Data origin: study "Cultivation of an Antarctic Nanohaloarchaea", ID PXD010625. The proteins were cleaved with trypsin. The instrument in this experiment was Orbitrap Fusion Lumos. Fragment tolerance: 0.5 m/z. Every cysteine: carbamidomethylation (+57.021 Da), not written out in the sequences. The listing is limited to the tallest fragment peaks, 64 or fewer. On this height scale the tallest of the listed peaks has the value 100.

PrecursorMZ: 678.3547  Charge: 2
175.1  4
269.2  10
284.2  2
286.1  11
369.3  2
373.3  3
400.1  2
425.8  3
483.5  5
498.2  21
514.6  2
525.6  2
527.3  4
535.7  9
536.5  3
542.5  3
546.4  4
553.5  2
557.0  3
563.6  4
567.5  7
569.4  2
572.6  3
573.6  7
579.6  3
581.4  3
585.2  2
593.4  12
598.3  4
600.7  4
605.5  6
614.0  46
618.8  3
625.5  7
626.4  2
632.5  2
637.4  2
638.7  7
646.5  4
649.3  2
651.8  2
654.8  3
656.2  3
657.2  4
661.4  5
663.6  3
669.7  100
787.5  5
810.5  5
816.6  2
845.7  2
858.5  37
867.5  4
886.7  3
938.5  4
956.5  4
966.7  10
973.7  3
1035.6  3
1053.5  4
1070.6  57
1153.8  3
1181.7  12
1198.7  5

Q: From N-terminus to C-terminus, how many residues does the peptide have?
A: Residue count: 12.

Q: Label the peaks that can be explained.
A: 175.1 is y1 +R | 546.4 is y5 | 787.5 is y7 +LQ | 858.5 is y8 +A | 1070.6 is y10 +PD | 535.7 is y10^2 | 614.0 is y11^2 +R | 286.1 is b2 +ER | 498.2 is b4 +PD | 569.4 is b5 +A | 810.5 is b7 +LQ | 867.5 is b8 +G | 966.7 is b9 +V | 1181.7 is b11 +SQ | 956.5 is y9-NH3 | 269.2 is b2-NH3 | 1035.6 is b10-H2O | 938.5 is a9 | 669.7 is precursor-H2O^2

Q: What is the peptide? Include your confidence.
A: ERPDALQGVSQR (confidence 99%)

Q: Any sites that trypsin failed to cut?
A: The peptide contains none.

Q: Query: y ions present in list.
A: y1, y5, y7, y8, y10 and y11.